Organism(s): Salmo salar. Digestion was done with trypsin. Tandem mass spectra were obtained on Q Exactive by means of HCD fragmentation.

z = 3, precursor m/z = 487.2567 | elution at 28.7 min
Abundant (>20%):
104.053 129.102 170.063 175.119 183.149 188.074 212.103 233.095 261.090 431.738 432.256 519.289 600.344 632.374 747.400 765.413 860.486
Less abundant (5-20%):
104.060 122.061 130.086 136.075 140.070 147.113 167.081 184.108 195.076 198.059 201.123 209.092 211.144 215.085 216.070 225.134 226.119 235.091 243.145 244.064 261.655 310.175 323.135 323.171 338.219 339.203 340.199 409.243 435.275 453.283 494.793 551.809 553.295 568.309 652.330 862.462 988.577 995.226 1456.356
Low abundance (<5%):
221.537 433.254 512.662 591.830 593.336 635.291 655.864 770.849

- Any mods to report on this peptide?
  Nope.

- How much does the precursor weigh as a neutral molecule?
  It is 1458.748 Da, since (m/z − 1.00728) × 3 gives that value.

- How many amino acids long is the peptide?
  13 residues.

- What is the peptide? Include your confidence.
  MEPNKLDLSGSLR
Estimated confidence: very high

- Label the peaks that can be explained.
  {"104.053": "imm. M", "175.119": "y1", "184.108": "int PN-CO", "201.123": "int LS", "212.103": "int PN", "233.095": "a2", "243.145": "int NK", "261.090": "b2", "340.199": "int PNK", "432.256": "y4", "453.283": "int PNKL", "494.793": "y9 2+", "519.289": "y5", "551.809": "y10 2+", "568.309": "int PNKLD", "591.830": "y11-NH3 2+", "600.344": "y11 2+", "632.374": "y6", "655.864": "y12-H2O 2+", "747.400": "y7", "860.486": "y8", "988.577": "y9"}

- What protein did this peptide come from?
  Apolipoprotein B-100 (apoba, A0A1S3SQ44), residues 1777 to 1789.

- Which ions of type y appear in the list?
  y1, y4, y5, y6, y7, y8, y9, y10 and y11.

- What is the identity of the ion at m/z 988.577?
  m/z 988.577 is y9: the last 9 residues (KLDLSGSLR), charge 1+.

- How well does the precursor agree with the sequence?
  Expected m/z 487.2573; deviation -1.2 ppm.